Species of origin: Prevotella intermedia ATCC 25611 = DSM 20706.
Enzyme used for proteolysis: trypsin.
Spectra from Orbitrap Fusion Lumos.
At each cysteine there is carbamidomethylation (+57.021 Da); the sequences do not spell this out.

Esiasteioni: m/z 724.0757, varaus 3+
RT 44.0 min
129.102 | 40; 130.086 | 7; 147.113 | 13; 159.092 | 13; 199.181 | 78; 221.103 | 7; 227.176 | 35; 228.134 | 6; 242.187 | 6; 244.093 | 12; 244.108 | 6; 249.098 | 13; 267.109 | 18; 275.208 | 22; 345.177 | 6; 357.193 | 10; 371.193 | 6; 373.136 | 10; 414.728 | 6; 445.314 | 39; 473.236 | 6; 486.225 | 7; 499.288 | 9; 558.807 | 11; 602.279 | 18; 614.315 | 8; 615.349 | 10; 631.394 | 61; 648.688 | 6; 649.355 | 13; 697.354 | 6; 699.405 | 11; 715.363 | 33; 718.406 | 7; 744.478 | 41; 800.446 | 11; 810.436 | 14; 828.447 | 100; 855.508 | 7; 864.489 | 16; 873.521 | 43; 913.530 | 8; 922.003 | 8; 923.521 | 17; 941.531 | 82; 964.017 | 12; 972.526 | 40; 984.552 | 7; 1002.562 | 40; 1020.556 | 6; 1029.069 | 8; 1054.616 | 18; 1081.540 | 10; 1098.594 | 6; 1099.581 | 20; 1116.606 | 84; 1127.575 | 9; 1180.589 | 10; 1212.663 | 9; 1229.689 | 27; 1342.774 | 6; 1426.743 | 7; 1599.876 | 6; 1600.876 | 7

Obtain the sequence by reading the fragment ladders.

The 3+ precursor ion, m/z 724.0757, has neutral mass 2169.205 Da.

From the C-terminus, the y series, with water plus one proton (19.018) as its origin:
y1 147.113: +128.095 = K
y2 275.208: +128.095 = K
y4 445.314: +170.106 = maybe A + V, or G + L/I; order not shown
y5 631.394: +186.080 = W
y6 744.478: +113.084 = L/I
y7 873.521: +129.043 = E
y8 1002.562: +129.041 = E
y9 1116.606: +114.044 = N
y10 1229.689: +113.083 = L/I
y11 1342.774: +113.085 = L/I
y? 1599.876: +257.102 = maybe A + W, or C(+57.02) + P, or E + Q; order not shown
Last y -> MH+ (whole peptide): 570.34 = unidentified residues

We read the b series from the N-terminus, starting from a proton (1.007):
b2 227.176: +226.169 = maybe L/I + L/I
b? 699.405: +472.229 = unidentified residues
b? 828.447: +129.042 = E
b? 941.531: +113.084 = L/I
b? 1054.616: +113.085 = L/I
b? 1426.743: +372.127 = unidentified residues

From b 227.176, y 1599.876 and the neutral mass: 344.17 = unidentified residues
From b 699.405, y 1599.876 and the neutral mass: 128.06 = maybe Q, or A + G; order not shown

These singly charged ions give only part of the sequence: [226.169][344.17][128.06]ELLNEELW[170.106]KK. I and L are not distinguished.

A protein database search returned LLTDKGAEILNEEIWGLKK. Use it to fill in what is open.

The gap of 226.169 is LL, calculated 226.168.
The gap of 344.17 is TDK, calculated 344.170.
The gap of 128.06 is GA, calculated 128.059.
The gap of 170.106 is GL, calculated 170.106.
Total: 2169.205 Da calculated, 2169.205 Da from the precursor.

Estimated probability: 99%
Peak annotations: [(129.102, "y1-H2O"), (130.086, "y1-NH3"), (147.113, "y1"), (159.092, "immonium W"), (199.181, "a2"), (227.176, "b2"), (228.134, "int LN"), (242.187, "int LK"), (244.093, "int NE"), (244.108, "int WG"), (275.208, "y2"), (345.177, "int TDK"), (357.193, "int IWG"), (371.193, "int GAEI"), (373.136, "int NEE"), (414.728, "b8++"), (445.314, "y4"), (558.807, "y9++"), (615.349, "y10++"), (631.394, "y5"), (648.688, "y17+++"), (649.355, "b12++"), (699.405, "b7"), (718.406, "prec-NH3+++"), (744.478, "y6"), (800.446, "y14++"), (810.436, "b8-H2O"), (828.447, "b8"), (855.508, "y7-H2O"), (864.489, "y15++"), (873.521, "y7"), (922.003, "y16++"), (923.521, "b9-H2O"), (941.531, "b9"), (964.017, "y17-NH3++"), (972.526, "y17++"), (984.552, "y8-H2O"), (1002.562, "y8"), (1020.556, "y18-NH3++"), (1029.069, "y18++"), (1054.616, "b10"), (1098.594, "y9-H2O"), (1099.581, "y9-NH3"), (1116.606, "y9"), (1212.663, "y10-NH3"), (1229.689, "y10"), (1342.774, "y11"), (1426.743, "b13"), (1599.876, "y14"), (1600.876, "y14 isotope")]